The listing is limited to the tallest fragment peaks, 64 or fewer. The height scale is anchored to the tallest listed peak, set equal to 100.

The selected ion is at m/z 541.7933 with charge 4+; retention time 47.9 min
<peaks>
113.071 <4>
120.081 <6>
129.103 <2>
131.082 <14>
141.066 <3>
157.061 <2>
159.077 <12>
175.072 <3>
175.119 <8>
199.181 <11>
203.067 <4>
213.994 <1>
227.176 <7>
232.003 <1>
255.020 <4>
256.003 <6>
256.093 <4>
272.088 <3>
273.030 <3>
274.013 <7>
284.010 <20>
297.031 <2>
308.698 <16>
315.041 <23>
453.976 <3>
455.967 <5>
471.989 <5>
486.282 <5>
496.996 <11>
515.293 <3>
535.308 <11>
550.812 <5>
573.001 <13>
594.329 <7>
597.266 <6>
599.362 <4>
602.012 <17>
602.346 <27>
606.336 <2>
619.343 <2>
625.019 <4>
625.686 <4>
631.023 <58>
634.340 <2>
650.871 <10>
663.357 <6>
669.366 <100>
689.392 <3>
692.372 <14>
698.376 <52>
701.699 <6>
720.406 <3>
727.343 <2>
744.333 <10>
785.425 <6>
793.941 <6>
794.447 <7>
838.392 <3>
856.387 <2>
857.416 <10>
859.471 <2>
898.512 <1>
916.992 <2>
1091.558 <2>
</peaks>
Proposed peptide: ASDSSLFRISANIGELRTAR, almost certain, 99%
Chemical formula: C91H154N30O31; Calculated monoisotopic mass: 2163.1396 Da; Bonds covered: 13 of 19; Residues the ladder does not order: N12-E15, L16-A19
Assigned peaks:
669.37 → y18+++
631.02 → y17+++
698.38 → y19+++
602.35 → y16+++ isotope
602.01 → y16+++
308.70 → y5++
131.08 → a2
573.00 → y15+++
159.08 → b2
535.31 → y14+++
650.87 → y12++
175.12 → y1
794.45 → y14-NH3++ isotope
594.33 → y11++
120.08 → F immonium
785.43 → y7-NH3
793.94 → y14-NH3++
550.81 → y10++
486.28 → y13+++
256.09 → b3-H2O
203.07 → int SD
599.36 → y5-NH3
515.29 → y9++
720.41 → y13-NH3++
175.07 → int SS
141.07 → b2-H2O
157.06 → int SS-H2O
898.51 → y8-NH3

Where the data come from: Material from Homo sapiens was analysed. Digestion: trypsin. Precursors were fragmented using HCD.